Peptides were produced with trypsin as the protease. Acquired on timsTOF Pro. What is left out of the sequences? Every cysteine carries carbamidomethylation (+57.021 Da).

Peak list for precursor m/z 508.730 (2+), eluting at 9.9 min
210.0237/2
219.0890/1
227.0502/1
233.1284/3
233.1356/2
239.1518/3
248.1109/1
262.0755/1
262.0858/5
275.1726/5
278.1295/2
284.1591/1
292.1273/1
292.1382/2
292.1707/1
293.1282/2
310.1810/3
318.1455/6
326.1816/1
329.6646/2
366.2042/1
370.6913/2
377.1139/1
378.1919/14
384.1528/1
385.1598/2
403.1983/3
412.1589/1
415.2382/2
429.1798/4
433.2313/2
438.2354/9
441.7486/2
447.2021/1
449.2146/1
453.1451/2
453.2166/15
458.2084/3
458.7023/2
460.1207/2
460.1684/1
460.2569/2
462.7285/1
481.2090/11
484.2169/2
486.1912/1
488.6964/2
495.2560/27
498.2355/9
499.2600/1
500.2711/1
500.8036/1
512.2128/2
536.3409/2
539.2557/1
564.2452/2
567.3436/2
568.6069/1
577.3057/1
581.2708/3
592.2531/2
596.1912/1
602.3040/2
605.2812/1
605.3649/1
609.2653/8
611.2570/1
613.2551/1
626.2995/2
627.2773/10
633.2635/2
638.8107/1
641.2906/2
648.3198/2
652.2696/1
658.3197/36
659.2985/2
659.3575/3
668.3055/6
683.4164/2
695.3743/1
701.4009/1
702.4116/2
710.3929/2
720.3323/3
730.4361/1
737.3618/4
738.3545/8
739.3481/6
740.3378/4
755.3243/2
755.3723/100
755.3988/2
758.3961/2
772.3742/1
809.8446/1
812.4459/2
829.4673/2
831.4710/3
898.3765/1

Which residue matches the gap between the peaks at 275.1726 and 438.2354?
Gap: 163.0628 | Match: tyrosine (Y) | Residue mass: 163.0633

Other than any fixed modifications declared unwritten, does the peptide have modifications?
No reportable modification.

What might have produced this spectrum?
TCPYGYQK
Conf.: near certain, 99%

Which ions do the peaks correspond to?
{"b2": 262.0858, "y2": 275.1726, "internal-YQ": 292.1273, "internal-PYG": 318.1455, "y5++": 329.6646, "y6++": 378.1919, "internal-YGY": 384.1528, "y3": 438.2354, "y7++": 458.2084, "internal-PYGY": 481.2090, "y4": 495.2560, "internal-YGYQ": 512.2128, "internal-PYGYQ": 609.2653, "y5-NH3": 641.2906, "y5": 658.3197, "y6-NH3": 738.3545, "y6": 755.3723, "y7-NH3": 898.3765}

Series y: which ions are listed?
y2, y3, y4, y5, y6 and y7.

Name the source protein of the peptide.
Uncharacterized protein (BJG266_LOCUS6339, A0A813U8S4, Adineta steineri), residues 44 to 51 (shared; other genes: 12).

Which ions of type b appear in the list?
b2.